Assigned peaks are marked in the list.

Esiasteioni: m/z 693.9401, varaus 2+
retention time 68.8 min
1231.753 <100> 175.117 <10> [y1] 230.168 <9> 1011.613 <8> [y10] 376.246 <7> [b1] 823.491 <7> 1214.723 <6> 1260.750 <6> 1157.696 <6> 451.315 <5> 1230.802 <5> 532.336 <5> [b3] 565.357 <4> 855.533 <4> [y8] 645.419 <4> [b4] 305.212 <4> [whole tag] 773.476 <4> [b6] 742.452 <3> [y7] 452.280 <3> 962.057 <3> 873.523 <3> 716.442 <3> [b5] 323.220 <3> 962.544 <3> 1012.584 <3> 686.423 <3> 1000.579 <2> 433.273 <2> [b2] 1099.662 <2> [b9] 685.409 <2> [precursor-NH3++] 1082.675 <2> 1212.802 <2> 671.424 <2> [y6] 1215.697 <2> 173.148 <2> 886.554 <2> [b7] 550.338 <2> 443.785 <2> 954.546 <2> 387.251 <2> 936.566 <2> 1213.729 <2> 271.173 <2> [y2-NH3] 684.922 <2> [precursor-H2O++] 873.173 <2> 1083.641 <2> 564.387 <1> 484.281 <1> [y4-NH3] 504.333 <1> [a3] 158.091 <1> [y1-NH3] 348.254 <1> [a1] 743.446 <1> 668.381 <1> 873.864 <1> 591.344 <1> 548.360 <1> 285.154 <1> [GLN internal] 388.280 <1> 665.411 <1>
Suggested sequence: [TMTpro]-AGVIAGLNVLR
ID confidence: probable, 90%
Elemental formula: C56[13C]7H112N16[15N]2O16; Monoisotopic mass: 1385.8679 Da; Precursor error: -1.6 ppm; Matched intensity: 27%; Bonds covered: 9 of 10; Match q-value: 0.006; Peptide ends: one end was not made by the enzyme

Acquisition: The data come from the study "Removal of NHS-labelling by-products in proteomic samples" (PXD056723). Organisms in this study: Homo sapiens and Bos taurus. Sample details: strain: Expi293; material: cell line tryptic peptides; treatment: Tris quench. The peptides result from digestion with trypsin. Fragmentation: HCD; instrument: Orbitrap Ascend.